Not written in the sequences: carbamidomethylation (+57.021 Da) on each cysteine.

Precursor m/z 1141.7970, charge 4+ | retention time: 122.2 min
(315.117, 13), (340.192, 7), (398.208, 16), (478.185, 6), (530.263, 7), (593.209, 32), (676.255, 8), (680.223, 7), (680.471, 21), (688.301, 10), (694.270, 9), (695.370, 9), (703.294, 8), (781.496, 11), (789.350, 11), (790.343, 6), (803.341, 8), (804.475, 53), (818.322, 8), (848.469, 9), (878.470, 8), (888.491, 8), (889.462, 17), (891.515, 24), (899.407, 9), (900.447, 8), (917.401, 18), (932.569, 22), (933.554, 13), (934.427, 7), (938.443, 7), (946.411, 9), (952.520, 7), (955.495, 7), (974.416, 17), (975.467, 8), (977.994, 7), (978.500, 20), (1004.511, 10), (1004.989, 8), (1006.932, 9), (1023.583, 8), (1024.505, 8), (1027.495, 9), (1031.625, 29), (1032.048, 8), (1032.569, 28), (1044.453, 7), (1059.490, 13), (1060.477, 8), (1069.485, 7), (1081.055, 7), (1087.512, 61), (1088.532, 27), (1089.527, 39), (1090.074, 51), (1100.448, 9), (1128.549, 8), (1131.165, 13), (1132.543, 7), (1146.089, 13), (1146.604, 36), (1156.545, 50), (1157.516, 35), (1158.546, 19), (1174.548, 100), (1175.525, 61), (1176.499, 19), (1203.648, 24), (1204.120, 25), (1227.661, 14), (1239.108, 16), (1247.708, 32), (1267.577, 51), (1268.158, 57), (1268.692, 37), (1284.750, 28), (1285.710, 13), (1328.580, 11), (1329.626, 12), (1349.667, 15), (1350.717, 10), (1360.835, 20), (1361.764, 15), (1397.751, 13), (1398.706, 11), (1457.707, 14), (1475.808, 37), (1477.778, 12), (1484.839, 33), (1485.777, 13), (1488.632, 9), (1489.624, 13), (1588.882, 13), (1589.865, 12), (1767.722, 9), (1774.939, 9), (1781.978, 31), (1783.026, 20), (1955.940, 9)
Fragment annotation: 789.350: b7 | 804.475: y7 | 917.401: b8 | 932.569: y8 | 974.416: b9 | 1006.932: b18-H2O++ | 1031.625: y9 | 1032.048: y17++ | 1044.453: b19++ | 1069.485: b10-H2O | 1081.055: y18-NH3++ | 1087.512: b10 | 1089.527: y18++ | 1146.089: y19++ | 1157.516: b11-NH3 | 1174.548: b11 | 1239.108: y21++ | 1247.708: y11 | 1328.580: b13 | 1475.808: y13 | 1488.632: b14 | 1489.624: b14 isotope | 1588.882: y14 | 1774.939: y15
Peptide: FACTAHTQGLSPGCYDTYGADIDCQWIDITDVKPGNYILK [probable, 90%]
PTMs: only the fixed ones | Molecular formula: C201H299N51O65S3 | Bonds covered: 18 of 39 | From protein: Protein-lysine 6-oxidase (LOX, P28300) | Neutral mass: 4563.159 Da | Residues the ladder does not order: F1-T7, P12-G13, Y15-G19, A20-D21, C24-Q25, D28-I29, T30-D31, P34-K40

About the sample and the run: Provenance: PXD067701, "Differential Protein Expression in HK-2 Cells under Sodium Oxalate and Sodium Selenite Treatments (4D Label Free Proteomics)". Sample species: Homo sapiens. Sample conditions: strain: HK-2; material: cells; treatment: sodium oxalate. Proteolytic enzyme: trypsin. The measurements used Q Exactive as the mass spectrometer and HCD for fragmentation.